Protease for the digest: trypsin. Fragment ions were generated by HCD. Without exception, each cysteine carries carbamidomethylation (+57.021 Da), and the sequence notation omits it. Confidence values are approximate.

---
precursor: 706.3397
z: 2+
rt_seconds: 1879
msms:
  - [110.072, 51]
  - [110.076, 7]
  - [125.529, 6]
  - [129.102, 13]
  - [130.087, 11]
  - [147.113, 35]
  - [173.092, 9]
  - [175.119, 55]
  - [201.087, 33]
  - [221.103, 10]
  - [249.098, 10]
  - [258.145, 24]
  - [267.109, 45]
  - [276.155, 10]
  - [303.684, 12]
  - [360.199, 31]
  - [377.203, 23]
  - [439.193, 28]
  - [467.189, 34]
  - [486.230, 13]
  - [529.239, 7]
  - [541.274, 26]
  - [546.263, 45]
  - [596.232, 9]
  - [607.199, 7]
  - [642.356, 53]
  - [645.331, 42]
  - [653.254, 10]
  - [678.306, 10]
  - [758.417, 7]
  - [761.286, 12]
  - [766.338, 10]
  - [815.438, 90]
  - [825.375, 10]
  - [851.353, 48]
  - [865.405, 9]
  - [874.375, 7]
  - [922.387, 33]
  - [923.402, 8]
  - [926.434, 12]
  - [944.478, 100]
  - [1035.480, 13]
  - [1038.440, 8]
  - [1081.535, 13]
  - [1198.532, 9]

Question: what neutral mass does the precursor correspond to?
1410.665 Da = 2 × (m/z − 1.00728).

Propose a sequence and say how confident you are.
* RDVDYSDALTEK (confidence 99%)

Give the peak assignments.
b7	851.353
y1	147.113
b8	922.387
y2-18	258.145
y3	377.203
y1-18	129.102
b9	1035.480
b4	486.230
y1-17	130.087
y2	276.155

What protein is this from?
SWI/SNF-related matrix-associated actin-dependent regulator of chromatin subfamily A member 2 (SMARCA2, P51531, Homo sapiens), residues 1312 to 1323 (shared; other genes: 1).